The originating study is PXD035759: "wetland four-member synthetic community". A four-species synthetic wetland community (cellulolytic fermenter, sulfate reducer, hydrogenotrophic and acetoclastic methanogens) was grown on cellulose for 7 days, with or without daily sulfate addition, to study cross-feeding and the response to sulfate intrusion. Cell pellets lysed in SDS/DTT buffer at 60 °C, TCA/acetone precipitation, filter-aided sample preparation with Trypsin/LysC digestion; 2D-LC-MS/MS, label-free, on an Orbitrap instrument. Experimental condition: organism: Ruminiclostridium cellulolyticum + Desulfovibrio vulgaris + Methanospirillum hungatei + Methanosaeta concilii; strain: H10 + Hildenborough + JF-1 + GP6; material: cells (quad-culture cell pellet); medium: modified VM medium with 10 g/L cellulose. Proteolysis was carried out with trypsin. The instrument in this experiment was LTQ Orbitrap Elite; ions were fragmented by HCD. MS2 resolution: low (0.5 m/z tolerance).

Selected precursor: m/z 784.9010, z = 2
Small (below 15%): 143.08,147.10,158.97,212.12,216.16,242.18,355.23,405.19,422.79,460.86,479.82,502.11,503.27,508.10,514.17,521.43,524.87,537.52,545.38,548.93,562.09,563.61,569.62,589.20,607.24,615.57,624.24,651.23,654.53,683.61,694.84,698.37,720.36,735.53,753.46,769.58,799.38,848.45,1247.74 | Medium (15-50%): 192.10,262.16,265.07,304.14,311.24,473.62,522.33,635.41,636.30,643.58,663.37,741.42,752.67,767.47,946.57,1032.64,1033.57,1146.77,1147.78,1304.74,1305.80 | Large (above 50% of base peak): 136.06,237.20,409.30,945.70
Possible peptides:
#1 YTGTNSPNVLLFDK: 0.99
Mods: none
Molecular formula: C71H109N17O23
Calculated mass: 1567.7882 Da
Error: -0.5 ppm
Explained intensity: 52%
Bonds covered: 11 of 13
Species: Ruminiclostridium cellulolyticum
Measured neutral mass: 1567.787 Da
Termini: one end was not made by the enzyme
Interpreted peaks:
147.10,y(1)
237.20,a(2)
262.16,y(2)
265.07,b(2)
304.14,b(3)-18
405.19,b(4)-18
409.30,y(3)
473.62,y(8)^2
522.33,y(4)
607.24,b(6)-17
624.24,b(6)
635.41,y(5)
636.30,y(5) iso1
848.45,y(7)
945.70,y(8)
946.57,y(8) iso1
1032.64,y(9)
1033.57,y(9) iso1
1146.77,y(10)
1147.78,y(10) iso1
1247.74,y(11)
1304.74,y(12)
1305.80,y(12) iso1